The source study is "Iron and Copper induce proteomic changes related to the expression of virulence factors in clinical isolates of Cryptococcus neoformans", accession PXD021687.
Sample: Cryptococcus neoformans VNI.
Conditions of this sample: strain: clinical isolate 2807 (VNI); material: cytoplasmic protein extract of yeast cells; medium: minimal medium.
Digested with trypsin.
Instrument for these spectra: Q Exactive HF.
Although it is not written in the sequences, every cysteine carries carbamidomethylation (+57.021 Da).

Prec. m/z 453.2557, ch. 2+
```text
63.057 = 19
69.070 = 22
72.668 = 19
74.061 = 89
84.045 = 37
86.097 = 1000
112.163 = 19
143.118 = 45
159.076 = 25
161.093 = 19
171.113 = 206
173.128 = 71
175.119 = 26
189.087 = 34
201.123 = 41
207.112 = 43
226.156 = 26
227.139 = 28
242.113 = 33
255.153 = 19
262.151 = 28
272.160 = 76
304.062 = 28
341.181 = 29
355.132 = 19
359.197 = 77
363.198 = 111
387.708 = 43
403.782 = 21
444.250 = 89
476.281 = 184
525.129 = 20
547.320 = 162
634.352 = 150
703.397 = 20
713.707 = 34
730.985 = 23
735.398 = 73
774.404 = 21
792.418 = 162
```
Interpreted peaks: y1+ 175.12; y2+ 262.15; y3+ 363.20; y4+ 476.28; y5+ 547.32; y6+ 634.35; y7+ 735.40; y8+ 792.42; b2+ 171.11; b3+ 272.16; y8-H2O+ 774.40; y8-H2O++ 387.71; b4-H2O+ 341.18; a2+ 143.12; parent-H2O++ 444.25; internal-GT 159.08; internal-TS-CO 161.09; internal-TS 189.09; immonium T 74.06; immonium L/I 86.10
Interpretation: IGTSALTSR
How sure: confident
Modifications: none
Formula: C37H68N12O14
Monoisotopic mass: 904.4978 Da
Bonds covered: 8 of 8
Species: Cryptococcus neoformans